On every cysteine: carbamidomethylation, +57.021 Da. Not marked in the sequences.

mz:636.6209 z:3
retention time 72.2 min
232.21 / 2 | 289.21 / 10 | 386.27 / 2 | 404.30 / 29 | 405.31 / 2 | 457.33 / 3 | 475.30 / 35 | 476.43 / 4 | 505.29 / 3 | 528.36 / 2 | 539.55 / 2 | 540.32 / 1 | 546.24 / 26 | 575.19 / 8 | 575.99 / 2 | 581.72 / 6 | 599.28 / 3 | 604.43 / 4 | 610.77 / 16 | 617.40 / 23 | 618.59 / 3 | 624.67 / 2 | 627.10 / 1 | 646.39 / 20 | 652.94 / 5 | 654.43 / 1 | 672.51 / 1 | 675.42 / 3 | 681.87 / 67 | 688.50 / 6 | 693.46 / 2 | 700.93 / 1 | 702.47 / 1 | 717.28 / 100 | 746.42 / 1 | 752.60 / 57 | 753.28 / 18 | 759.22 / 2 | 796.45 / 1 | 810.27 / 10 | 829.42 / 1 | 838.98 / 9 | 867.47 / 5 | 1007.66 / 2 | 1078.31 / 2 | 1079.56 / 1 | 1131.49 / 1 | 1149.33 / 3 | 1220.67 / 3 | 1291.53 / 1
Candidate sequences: unidentified
Observed mass: 1906.841 Da

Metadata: The origin of the sample is Trichonephila clavipes. Conditions of this sample: material: dragline silk. Enzyme: trypsin. Which instrument? LTQ Orbitrap. Fragment m/z values are accurate only to about 0.5.